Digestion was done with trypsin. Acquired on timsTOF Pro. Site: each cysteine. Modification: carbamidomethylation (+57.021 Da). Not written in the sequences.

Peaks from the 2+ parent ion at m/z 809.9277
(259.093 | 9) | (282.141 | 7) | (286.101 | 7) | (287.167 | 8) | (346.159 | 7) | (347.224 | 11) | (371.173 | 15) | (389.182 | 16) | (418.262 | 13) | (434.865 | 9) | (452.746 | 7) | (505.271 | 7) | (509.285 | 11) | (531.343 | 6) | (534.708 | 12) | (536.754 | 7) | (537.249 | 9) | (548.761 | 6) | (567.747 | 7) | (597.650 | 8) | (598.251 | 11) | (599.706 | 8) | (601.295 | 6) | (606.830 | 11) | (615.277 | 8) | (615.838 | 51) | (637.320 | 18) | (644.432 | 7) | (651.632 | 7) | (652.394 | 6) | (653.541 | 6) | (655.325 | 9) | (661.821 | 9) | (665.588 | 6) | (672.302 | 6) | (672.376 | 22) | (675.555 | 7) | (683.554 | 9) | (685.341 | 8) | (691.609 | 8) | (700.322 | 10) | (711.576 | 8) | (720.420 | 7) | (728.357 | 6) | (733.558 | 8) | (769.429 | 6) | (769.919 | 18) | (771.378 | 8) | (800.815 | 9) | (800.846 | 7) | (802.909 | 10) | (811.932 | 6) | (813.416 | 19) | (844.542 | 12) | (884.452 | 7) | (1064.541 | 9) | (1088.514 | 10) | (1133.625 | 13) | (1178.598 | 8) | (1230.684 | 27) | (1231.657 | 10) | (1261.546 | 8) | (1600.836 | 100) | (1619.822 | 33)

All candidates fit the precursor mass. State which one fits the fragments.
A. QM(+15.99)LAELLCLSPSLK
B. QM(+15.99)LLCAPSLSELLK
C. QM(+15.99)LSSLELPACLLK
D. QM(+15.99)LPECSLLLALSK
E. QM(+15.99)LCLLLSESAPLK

Selected: D, QM(+15.99)LPECSLLLALSK.

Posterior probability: 99%
Interpreted peaks: y3 (347.224); b3-H2O (371.173); b3 (389.182); y4 (418.262); y5 (531.343); b5-NH3 (598.251); y11-H2O^2 (606.830); b5 (615.277); y11^2 (615.838); y6 (644.432); y12^2 (672.376); y8 (844.542); b9 (1088.514); y10 (1133.625); y11 (1230.684)